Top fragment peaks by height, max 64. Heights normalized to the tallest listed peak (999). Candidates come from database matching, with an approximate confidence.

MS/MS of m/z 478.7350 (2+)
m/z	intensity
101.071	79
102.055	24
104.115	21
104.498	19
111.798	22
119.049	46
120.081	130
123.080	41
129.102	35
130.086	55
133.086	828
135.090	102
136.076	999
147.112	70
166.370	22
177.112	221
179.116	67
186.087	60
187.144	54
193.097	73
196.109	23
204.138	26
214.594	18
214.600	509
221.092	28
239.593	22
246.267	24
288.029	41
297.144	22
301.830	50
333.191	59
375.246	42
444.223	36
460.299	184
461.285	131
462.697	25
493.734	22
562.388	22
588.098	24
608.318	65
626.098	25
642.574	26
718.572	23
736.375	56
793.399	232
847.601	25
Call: YGQFQWK
Reliability: 0.99
Elemental formula: C47H61N11O11
Share of listed intensity explained: 41%
Cleavages seen: 5 of 6
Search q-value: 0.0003
Organism: Synechocystis sp.
What each peak is: y1 = 147.112, y2 = 333.191, y4 = 608.318, y5 = 736.375, y6 = 793.399, b2 = 221.092, y1-H2O = 129.102, y1-NH3 = 130.086, y3-NH3 = 444.223, a2 = 193.097, imm(Q) = 101.071, imm(F) = 120.081, imm(Y) = 136.076

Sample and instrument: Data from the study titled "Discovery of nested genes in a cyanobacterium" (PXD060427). Species: Synechocystis sp. PCC 6803. The study combined ribosome profiling and deep proteomics to identify nested genes in the cyanobacterium Synechocystis sp. PCC 6803. FLAG-tagged proteins, including nested-gene products and their host-gene products, with sfGFP-FLAG as control, were expressed from a rhamnose-inducible plasmid and subjected to anti-FLAG co-immunoprecipitation in triplicate. Experimental condition: strain: PCC 6803 wild type; material: cells; genotype: wild type carrying rhamnose-inducible FLAG-tagged protein plasmid; medium: CD medium, high-density cultivation; time: 24 h after rhamnose induction; extract: anti-FLAG co-immunoprecipitation eluate. The protein sample was treated with trypsin for digestion. Instrument = Q Exactive HF. Note that fragments of known charge are reported as if singly charged.